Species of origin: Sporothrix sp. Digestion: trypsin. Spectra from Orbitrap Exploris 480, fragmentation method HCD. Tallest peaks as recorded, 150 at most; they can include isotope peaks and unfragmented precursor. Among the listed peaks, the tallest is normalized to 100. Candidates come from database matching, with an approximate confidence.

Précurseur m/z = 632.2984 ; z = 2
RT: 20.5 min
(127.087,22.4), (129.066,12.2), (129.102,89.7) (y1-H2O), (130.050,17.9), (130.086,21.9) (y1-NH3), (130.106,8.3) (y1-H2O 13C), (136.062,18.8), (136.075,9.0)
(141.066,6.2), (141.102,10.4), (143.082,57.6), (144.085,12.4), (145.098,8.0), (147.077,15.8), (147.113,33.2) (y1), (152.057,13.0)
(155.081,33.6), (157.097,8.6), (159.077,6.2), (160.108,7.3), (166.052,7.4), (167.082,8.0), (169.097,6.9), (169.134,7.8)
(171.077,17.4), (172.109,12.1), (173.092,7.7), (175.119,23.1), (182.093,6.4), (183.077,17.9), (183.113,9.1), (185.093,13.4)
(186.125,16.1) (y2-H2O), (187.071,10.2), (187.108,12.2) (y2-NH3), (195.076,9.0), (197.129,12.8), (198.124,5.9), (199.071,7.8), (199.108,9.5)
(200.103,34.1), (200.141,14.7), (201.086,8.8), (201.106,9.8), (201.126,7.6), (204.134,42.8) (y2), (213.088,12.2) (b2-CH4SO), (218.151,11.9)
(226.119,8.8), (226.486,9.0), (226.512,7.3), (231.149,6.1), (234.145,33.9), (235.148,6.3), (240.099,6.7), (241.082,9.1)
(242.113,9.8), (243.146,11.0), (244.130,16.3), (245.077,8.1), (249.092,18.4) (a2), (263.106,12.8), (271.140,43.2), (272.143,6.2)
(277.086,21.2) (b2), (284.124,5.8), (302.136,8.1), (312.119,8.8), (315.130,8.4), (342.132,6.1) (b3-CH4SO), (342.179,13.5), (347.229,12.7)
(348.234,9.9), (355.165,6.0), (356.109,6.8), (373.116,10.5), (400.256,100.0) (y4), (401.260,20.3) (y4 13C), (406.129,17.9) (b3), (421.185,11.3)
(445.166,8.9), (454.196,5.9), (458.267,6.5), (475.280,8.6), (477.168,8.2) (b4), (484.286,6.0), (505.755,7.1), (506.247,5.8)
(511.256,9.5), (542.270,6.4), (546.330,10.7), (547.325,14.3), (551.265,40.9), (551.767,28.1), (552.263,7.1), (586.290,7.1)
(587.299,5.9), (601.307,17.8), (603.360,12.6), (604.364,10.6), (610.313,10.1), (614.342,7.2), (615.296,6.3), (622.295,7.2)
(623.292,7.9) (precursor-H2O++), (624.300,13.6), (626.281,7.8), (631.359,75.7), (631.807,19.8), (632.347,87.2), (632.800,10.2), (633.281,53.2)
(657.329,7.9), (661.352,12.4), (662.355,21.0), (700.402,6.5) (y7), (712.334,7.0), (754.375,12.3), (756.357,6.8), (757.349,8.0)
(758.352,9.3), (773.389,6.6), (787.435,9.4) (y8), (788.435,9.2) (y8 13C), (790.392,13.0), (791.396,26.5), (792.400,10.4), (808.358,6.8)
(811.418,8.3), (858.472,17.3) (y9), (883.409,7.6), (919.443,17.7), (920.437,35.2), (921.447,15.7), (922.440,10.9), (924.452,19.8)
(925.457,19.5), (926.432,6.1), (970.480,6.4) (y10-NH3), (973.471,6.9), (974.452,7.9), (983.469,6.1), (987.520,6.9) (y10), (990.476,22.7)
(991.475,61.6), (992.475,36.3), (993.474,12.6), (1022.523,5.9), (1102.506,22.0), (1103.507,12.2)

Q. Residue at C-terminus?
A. It is lysine (K).

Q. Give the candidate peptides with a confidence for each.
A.
1. M(+15.99)EEASNSVPVGK	very strong, 99%